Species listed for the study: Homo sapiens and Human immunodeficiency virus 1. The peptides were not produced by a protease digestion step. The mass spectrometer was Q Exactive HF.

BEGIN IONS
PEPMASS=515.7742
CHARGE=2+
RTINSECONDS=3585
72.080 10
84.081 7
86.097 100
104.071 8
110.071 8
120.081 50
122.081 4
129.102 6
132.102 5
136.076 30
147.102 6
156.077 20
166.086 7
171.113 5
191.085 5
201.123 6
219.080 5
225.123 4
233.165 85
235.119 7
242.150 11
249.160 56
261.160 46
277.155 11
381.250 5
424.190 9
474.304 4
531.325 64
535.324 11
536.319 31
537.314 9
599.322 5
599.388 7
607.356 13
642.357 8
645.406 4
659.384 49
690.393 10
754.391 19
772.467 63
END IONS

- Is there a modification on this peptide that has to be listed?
  Yes. Mods: oxidation on M3.

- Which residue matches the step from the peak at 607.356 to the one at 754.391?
  A difference of 147.035 is observed; it matches methionine (M) with oxidation, residue mass 147.035.

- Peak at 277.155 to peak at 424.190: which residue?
  The residue mass of methionine (M) with oxidation is 147.035, which matches the gap of 147.035.

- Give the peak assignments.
  immonium L/I at 86.10; immonium H at 110.07; immonium Y at 136.08; y1 at 156.08; a2 at 249.16; b2 at 277.16; int(PGLL) at 381.25; b3 at 424.19; y5 at 536.32; y6 at 607.36; y7-CH4SO at 690.39; y7 at 754.39

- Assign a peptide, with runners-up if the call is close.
  YIM[Oxidation]APGLLH (prob. 99%)

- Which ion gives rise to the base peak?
  The m/z 86.097 peak is immonium L/I, meaning the immonium ion of leucine or isoleucine.

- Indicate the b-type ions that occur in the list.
  b2 and b3.

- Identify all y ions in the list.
  y1, y5, y6 and y7.

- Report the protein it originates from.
  Ubiquitin-associated protein 2-like (UBAP2L, Q14157, Homo sapiens), residues 803 to 811.